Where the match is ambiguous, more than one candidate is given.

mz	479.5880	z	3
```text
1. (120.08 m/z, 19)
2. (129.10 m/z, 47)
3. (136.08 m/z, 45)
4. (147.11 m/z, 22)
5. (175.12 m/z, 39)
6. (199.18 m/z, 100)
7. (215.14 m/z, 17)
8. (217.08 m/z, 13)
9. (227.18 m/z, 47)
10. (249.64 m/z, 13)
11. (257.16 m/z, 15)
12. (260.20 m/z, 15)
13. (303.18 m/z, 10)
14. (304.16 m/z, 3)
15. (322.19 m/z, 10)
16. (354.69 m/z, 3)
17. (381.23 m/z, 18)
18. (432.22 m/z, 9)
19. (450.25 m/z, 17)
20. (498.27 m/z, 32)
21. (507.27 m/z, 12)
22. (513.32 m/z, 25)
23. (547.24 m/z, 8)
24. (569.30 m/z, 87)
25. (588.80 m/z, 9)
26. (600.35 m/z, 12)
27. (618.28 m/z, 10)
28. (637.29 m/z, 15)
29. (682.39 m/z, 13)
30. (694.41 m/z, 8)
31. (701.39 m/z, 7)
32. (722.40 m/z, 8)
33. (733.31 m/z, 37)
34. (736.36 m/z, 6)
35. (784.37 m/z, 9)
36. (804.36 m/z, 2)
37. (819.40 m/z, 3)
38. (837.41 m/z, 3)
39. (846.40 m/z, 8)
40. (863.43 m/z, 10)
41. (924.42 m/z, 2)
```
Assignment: TYRSEVTSPIQR 0.99
Chemical formula: C61H101N19O21; Share of listed intensity explained: 23%; Protein: Pleckstrin homology domain containing, family A member 5 (Plekha5, E9Q6H8); Species: Mus musculus; Precursor neutral mass: 1435.742 Da; Order not shown by the fragments: T1-E5, P9-I10
Peak annotations: Y immonium 136.08; y1 175.12; y4++ 257.16; y2 303.18; y4 513.32; y5 600.35; b5 637.29; y6 701.39; b6 736.36; b7-H2O 819.40; b7 837.41

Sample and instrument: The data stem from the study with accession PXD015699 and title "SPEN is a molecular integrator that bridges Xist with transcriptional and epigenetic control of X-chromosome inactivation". Species of origin: Mus musculus. Sample conditions: material: nuclear extract; extract: GFP-trap immunoprecipitate. Enzymatic digestion was performed using trypsin. MS/MS on Q Exactive HF-X, fragmentation by HCD.